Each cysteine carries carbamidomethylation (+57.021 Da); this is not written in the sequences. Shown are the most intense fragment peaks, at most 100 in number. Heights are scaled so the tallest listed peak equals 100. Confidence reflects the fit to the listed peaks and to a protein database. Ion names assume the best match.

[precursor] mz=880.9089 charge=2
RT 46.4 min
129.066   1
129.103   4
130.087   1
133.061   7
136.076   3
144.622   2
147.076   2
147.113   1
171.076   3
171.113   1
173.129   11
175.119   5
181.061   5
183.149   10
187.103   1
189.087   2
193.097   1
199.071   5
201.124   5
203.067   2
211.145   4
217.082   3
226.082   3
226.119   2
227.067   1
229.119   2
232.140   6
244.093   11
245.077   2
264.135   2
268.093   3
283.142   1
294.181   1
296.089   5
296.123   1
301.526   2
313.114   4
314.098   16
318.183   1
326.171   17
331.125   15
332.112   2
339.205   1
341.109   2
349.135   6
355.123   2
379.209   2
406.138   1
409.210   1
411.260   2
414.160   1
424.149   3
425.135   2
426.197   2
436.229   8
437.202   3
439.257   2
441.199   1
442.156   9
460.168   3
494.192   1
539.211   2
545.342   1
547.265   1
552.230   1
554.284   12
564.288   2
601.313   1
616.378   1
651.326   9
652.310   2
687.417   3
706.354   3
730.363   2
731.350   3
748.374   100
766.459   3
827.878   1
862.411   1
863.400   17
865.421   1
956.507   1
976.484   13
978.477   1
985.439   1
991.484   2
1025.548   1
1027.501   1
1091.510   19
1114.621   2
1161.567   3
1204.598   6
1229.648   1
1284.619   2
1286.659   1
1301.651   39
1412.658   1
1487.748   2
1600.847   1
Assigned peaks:
175.119,y1
183.149,internal-PL-CO
189.087,a2
199.071,b2-H2O
201.124,internal-LD-CO
203.067,internal-SD
211.145,internal-PL
217.082,b2
226.119,internal-QP
229.119,internal-LD
232.140,y2
244.093,internal-DQ
313.114,internal-SDQ-H2O
314.098,b3-H2O
326.171,internal-PLD
331.125,internal-SDQ
332.112,b3
339.205,internal-QPL
379.209,y3
436.229,y4
439.257,internal-PLDL
441.199,internal-DLDP
442.156,b4-H2O
460.168,b4
539.211,b5-H2O
547.265,y5-NH3
554.284,internal-PLDLD
564.288,y5
651.326,y6
706.354,y13-H2O 2+
730.363,y7-H2O
731.350,y7-NH3
748.374,y7
863.400,y8
976.484,y9
1091.510,y10
1204.598,y11
1284.619,y12-NH3
1301.651,y12
Peptide: ESDQPLDLDPSQGFGR
Certainty: 99%
Calculated mass: 1759.8013 Da
Mass error: +1.1 ppm
Intensity explained: 74%
Cleavages seen: 14 of 15
Measured neutral mass: 1759.803 Da

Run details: The biological material was derived from Streptomyces peucetius subsp. caesius. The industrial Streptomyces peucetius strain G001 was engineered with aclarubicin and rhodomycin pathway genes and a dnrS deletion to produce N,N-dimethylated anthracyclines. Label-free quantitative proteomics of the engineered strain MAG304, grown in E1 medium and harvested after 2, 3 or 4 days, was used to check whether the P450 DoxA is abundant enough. Cleaved with trypsin. The measurements used Q Exactive HF as the mass spectrometer and HCD for fragmentation.